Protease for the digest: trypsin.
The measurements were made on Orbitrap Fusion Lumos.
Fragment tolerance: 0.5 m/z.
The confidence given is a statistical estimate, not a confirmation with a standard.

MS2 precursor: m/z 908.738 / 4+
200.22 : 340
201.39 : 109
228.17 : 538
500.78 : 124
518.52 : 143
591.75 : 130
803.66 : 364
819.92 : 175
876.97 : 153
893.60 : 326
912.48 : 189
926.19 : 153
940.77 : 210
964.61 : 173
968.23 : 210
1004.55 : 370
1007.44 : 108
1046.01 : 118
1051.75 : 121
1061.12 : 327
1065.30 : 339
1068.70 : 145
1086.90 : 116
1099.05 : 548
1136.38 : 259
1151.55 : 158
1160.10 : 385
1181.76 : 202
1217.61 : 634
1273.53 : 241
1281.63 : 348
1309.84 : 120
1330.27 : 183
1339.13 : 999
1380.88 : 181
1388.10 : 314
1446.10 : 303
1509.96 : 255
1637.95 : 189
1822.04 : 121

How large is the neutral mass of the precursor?
3630.923 Da [(m/z − 1.00728) × 4].

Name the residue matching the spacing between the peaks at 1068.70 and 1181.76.
The gap equals 113.06 and corresponds to leucine or isoleucine (L/I), which has a residue mass of 113.08.

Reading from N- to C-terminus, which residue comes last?
K = lysine.

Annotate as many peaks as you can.
803.66	y7
940.77	y8
1068.70	y9
1181.76	y10
1309.84	y11
1380.88	y12
1509.96	y13
1637.95	y14
819.92	y14 2+
1822.04	y16
968.23	y17 2+
1160.10	y21 2+
1217.61	y22 2+
1281.63	y23 2+
1339.13	y24 2+
1388.10	y25 2+
926.19	y25 3+
1446.10	y26 2+
964.61	y26 3+
1007.44	y27 3+
1046.01	y28 3+
1136.38	y31 3+
1086.90	y20-H2O 2+
591.75	y10 2+ or y5

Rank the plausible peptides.
1) IIITGDEDVDQDQALALAIKEAKLQHPDMLVTK	very strong

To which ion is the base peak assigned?
The peak at m/z 1339.13 comes from y24 2+, that is, the last 24 residues (DQDQALALAIKEAKLQHPDMLVTK), charge 2+.